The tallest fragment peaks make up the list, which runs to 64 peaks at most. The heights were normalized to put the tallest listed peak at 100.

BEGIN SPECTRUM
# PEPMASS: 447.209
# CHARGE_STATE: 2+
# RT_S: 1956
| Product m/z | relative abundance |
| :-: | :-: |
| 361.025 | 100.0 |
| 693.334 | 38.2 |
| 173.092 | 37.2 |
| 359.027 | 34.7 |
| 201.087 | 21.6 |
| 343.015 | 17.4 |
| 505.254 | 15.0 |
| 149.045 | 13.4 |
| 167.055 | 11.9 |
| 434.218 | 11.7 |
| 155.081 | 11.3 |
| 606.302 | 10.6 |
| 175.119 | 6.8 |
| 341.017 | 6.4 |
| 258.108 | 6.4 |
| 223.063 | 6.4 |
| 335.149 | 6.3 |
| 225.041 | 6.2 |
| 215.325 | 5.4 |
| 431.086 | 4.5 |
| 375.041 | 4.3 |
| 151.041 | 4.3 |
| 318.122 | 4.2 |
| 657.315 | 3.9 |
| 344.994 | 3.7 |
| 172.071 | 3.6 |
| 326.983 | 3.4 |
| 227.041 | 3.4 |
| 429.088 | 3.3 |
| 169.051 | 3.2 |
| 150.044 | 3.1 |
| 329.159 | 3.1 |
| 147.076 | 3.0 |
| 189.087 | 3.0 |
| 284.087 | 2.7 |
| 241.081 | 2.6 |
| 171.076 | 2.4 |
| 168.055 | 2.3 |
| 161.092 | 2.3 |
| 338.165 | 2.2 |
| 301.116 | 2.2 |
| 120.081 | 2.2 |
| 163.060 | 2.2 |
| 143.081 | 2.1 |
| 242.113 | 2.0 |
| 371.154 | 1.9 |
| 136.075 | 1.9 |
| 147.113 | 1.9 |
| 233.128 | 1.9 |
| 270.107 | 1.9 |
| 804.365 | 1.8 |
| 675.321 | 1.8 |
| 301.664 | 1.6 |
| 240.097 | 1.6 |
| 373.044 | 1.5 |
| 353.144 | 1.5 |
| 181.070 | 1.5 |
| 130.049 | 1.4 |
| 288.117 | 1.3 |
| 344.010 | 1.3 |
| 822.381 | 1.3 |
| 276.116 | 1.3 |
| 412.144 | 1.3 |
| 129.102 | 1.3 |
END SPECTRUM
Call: AESTAVC[Carbamidomethyl]R, 0.99
Modified residues: carbamidomethylation on C7; Molecular formula: C34H60N12O14S; Bond coverage: 7 of 7; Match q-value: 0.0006
Matched peaks: {"693.334": "y(6)", "173.092": "a(2)", "201.087": "b(2)", "505.254": "y(4)", "434.218": "y(3)", "606.302": "y(5)", "175.119": "y(1)", "335.149": "y(2)", "318.122": "y(2)-17", "338.165": "y(6)-18^2+", "371.154": "b(4)-18", "270.107": "b(3)-18", "804.365": "y(7)-18", "675.321": "y(6)-18", "288.117": "b(3)", "822.381": "y(7)"}

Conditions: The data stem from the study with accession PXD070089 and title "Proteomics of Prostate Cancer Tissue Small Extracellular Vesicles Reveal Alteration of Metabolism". The sample was sourced from Mus musculus. Experimental condition: material: prostate tissue small extracellular vesicles; extract: ultracentrifugation with iodixanol density cushion. Proteins were subjected to digestion with trypsin. Instrument and fragmentation method: Q Exactive HF, HCD.